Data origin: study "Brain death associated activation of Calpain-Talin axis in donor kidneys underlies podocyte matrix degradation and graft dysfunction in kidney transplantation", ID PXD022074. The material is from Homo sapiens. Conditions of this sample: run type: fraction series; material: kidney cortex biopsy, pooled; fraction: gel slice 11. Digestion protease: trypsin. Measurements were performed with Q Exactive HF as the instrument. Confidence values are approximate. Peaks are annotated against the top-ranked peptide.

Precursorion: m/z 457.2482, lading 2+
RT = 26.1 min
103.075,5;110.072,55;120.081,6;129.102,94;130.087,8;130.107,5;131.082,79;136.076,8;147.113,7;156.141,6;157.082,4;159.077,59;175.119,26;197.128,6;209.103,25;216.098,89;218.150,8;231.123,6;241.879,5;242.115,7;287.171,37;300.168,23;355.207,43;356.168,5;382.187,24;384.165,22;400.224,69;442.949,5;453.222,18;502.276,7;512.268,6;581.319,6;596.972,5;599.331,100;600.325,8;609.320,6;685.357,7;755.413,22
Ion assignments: {"y1 +K": 147.11, "y2 +A": 218.15, "y3 +H": 355.21, "y4 +F": 502.28, "y5 +P": 599.33, "y5²⁺": 300.17, "y7 +GV": 755.41, "b2 +SA": 159.08, "b3 +G": 216.10, "y1-H2O": 129.10, "y1-NH3": 130.09, "a2": 131.08, "int VP": 197.13, "int HA": 209.10, "int PFH": 382.19, "int PFHA": 453.22, "imm. H": 110.07, "imm. F": 120.08, "y1-H2O iso1": 130.11}
Rank 1: SAGVPFHAK 0.99
Modifications: none; Bonds covered: 7 of 8; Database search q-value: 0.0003; Source protein: Negative elongation factor A (NELFA, Q9H3P2); Species: Homo sapiens; Measured neutral mass: 912.482 Da